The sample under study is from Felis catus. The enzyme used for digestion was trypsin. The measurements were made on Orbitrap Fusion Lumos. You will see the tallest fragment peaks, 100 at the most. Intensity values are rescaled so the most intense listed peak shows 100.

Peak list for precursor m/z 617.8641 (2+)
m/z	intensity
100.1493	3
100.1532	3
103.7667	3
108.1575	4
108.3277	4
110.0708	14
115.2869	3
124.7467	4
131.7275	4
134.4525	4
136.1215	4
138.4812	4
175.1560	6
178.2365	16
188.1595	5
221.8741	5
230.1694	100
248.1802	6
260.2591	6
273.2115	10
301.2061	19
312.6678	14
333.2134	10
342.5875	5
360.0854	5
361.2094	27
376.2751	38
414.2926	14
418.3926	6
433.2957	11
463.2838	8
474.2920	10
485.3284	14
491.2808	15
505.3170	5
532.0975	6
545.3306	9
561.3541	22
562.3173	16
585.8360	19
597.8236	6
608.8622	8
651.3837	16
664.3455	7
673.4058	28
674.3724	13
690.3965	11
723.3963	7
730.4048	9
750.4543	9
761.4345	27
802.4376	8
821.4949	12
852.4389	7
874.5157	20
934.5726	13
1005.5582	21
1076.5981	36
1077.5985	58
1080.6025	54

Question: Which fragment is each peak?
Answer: {"230.1694": "cleaved tag", "333.2134": "a1", "361.2094": "b1", "376.2751": "y1", "433.2957": "y2", "474.2920": "b2", "545.3306": "b3", "561.3541": "y3", "608.8622": "precursor-H2O++", "674.3724": "b4", "690.3965": "y4", "761.4345": "y5", "802.4376": "b5", "874.5157": "y6"}

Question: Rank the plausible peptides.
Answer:
* [TMT6plex]-MLAEQGK[TMT6plex] (near certain, 99%)
Probable co-eluting peptide: [TMT6plex]-ALAVSSTK[TMT6plex] (2+), giving b2 414.2926, b3 485.3284, y4 651.3837, y5 750.4543, y6 821.4949, y7 934.5726